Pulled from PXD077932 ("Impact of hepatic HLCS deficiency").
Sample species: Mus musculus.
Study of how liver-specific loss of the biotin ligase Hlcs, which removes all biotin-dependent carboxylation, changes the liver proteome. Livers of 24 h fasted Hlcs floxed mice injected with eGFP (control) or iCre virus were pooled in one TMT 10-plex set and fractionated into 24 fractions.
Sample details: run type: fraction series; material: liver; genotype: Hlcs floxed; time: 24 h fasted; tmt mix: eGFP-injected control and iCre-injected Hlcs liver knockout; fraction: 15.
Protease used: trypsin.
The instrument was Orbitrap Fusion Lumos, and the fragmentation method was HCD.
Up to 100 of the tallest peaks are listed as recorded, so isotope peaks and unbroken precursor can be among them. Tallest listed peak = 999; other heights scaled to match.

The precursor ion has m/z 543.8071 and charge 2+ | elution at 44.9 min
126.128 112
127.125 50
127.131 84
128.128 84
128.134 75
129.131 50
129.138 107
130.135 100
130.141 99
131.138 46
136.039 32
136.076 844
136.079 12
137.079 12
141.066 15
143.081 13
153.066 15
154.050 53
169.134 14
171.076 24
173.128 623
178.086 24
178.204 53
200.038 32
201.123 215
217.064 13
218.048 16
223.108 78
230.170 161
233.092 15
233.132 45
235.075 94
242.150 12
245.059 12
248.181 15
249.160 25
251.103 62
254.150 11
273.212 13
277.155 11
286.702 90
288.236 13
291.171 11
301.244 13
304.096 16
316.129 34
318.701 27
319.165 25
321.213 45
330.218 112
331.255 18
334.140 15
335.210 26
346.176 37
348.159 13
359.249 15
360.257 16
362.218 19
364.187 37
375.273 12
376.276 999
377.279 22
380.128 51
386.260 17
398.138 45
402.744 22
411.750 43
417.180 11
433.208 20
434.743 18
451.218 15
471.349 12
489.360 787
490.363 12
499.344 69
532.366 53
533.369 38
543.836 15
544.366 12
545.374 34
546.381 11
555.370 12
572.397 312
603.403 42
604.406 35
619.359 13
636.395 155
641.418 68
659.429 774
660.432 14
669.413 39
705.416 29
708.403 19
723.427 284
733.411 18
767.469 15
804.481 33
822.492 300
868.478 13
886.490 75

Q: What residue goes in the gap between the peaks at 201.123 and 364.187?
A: A difference of 163.064 is observed; it matches tyrosine (Y), residue mass 163.063.

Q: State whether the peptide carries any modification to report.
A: Reportable modification: yes; oxidation on M5 and a TMT 6/10/11-plex tag on K7.

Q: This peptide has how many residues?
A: Its length is 7 residues.

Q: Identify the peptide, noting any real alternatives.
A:
  SLYSM[Oxidation]IK[TMT6plex]: 98%

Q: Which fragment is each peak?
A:
y1+ 376.276
y2+ 489.360
y3+ 636.395
y4+ 723.427
y4++ 362.218
y5+ 886.490
b2+ 201.123
b3+ 364.187
b4+ 451.218
y1-NH3+ 359.249
y2-H2O+ 471.349
y3-CH4SO+ 572.397
y4-CH4SO+ 659.429
y4-H2O+ 705.416
y4-CH4SO++ 330.218
y5-CH4SO+ 822.492
y5-H2O+ 868.478
y5-H2O++ 434.743
b3-H2O+ 346.176
b4-H2O+ 433.208
a2+ 173.128
internal SM[Oxidation]-H2O 217.064
internal YS-CO 223.108
internal YS-H2O 233.092
internal SM[Oxidation] 235.075
internal LY-CO 249.160
internal YS 251.103
internal LY 277.155
internal SM[Oxidation]I 348.159
internal YSM[Oxidation]-H2O 380.128
internal YSM[Oxidation] 398.138
immonium Y 136.076
cleaved tag 230.170
reporter 126.128
reporter 127.125
reporter 127.131
reporter 128.128
reporter 128.134
reporter 129.131
reporter 129.138
reporter 130.135
reporter 130.141
reporter 131.138
immonium Y M+1 137.079
y1+ M+1 377.279
y2+ M+1 490.363
y4-CH4SO+ M+1 660.432

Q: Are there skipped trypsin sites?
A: None present.

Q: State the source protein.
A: Annexin A6 (Anxa6, P14824), residues 300 to 306 (shared; other genes: 2).